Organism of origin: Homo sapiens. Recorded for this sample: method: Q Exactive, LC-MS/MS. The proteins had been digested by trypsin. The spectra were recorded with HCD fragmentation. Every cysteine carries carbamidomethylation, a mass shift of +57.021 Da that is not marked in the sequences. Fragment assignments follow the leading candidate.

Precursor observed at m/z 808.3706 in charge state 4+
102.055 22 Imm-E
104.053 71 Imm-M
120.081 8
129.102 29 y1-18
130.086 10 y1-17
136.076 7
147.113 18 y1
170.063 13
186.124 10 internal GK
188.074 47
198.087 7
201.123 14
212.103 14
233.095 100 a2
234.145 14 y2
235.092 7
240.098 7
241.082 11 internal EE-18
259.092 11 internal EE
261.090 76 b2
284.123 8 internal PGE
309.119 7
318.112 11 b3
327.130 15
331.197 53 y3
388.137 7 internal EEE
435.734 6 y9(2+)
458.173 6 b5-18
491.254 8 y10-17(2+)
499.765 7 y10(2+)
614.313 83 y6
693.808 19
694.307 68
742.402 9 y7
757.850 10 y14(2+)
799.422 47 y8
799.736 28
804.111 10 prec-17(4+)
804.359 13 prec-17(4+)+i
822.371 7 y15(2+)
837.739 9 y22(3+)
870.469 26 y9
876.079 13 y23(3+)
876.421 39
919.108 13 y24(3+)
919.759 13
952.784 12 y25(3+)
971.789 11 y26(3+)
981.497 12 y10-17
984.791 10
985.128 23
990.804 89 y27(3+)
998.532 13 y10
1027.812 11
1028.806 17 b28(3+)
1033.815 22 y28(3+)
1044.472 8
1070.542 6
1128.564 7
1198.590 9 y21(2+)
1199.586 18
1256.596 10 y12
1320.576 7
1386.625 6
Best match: MEGGTEN[Deamidated]DLRILEQEEEEEQAGKPGEPSK (likely, 70%) or MEGGTENDLRILEQ[Deamidated]EEEEEQAGKPGEPSK (unlikely, 20%) or MEGGTENDLRILEQEEEEEQAGKPGEPSK picked at isotope +1 (unlikely, 5%)
Observed mass: 3229.453 Da